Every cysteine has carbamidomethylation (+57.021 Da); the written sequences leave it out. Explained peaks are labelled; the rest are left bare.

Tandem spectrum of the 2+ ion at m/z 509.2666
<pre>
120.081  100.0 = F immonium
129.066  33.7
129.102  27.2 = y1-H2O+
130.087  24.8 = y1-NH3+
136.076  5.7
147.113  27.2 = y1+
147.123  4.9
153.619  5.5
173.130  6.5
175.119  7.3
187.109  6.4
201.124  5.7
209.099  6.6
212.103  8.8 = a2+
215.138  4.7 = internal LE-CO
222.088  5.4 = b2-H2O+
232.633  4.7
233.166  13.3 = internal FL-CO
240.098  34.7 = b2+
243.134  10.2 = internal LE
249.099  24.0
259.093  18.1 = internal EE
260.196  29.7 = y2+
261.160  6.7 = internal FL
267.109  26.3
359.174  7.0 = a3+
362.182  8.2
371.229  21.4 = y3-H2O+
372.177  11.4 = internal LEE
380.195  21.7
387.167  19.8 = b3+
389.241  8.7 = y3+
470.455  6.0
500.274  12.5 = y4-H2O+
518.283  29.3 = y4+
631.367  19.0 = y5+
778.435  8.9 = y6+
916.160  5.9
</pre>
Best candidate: [Gln->pyro-Glu]-QQFLEELK - almost certain
Molecular formula: C47H72N10O15 | Calculated mass: 1016.5179 Da | Error: +0.8 ppm | Share of listed intensity explained: 71% | Cleavages seen: 6 of 7 | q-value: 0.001 | Neutral mass: 1016.519 Da | Order taken from the database: Q1-Q2

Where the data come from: Recorded for this sample: organism: Clostridium kluyveri-dominated enrichment culture; material: cell pellet; medium: mineral medium. The digestion used trypsin. Acquired on Q Exactive with HCD.